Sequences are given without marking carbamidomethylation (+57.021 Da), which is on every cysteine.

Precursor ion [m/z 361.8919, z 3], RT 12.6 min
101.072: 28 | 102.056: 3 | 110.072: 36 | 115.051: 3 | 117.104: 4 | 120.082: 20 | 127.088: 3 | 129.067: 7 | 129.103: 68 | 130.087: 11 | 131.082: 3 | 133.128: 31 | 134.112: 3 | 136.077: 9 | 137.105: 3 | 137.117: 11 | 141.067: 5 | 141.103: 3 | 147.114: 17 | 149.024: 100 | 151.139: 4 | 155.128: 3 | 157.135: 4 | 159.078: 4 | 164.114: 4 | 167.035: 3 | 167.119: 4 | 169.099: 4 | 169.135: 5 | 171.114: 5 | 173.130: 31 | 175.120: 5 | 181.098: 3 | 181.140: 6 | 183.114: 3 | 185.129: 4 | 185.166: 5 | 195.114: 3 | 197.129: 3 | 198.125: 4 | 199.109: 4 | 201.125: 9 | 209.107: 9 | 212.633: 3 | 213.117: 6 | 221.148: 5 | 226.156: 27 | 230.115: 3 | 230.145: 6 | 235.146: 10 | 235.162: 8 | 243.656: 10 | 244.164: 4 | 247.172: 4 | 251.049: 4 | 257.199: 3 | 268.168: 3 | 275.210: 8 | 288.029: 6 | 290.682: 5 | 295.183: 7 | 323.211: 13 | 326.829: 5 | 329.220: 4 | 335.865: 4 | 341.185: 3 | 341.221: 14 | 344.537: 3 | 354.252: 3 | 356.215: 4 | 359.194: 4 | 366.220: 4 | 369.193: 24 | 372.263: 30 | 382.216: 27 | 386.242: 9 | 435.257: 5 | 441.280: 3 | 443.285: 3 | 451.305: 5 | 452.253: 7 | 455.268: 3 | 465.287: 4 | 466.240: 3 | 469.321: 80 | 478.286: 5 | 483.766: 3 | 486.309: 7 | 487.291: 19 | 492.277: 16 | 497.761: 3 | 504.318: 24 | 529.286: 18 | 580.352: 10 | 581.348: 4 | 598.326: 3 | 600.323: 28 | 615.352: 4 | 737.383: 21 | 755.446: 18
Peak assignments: 147.11 = y1; 275.21 = y2; 372.26 = y3; 469.32 = y4; 235.16 = y4^2+; 755.45 = y7; 478.29 = y9^2+; 329.22 = b3; 386.24 = b4; 487.29 = b5; 615.35 = b6; 129.10 = y1-18; 130.09 = y1-17; 257.20 = y2-18; 354.25 = y3-18; 451.31 = y4-18; 580.35 = y5-17; 198.13 = b2-18; 199.11 = b2-17; 235.15 = b5-18^2+; 598.33 = b6-17; 356.22 = parent-17^3+; 323.21 = internal PPK; 359.19 = internal SLGT; 101.07 = immonium Q
Rank 1: KSLGTQPPKK 99%
Molecular formula: C48H86N14O14 | Organism: Homo sapiens | Neutral mass: 1082.654 Da | Order not fixed by the main ion series: S2-L3

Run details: This sample is of Homo sapiens origin. The sample: extract: whole proteome; method: triplex SILAC (light/medium/heavy), basic reversed-phase fractionation, Q Exactive; silac mix: light DMSO, medium lenalidomide 1 uM, heavy lenalidomide 10 uM; fraction: 22. The proteins had been digested by trypsin. Fragmentation technique: HCD.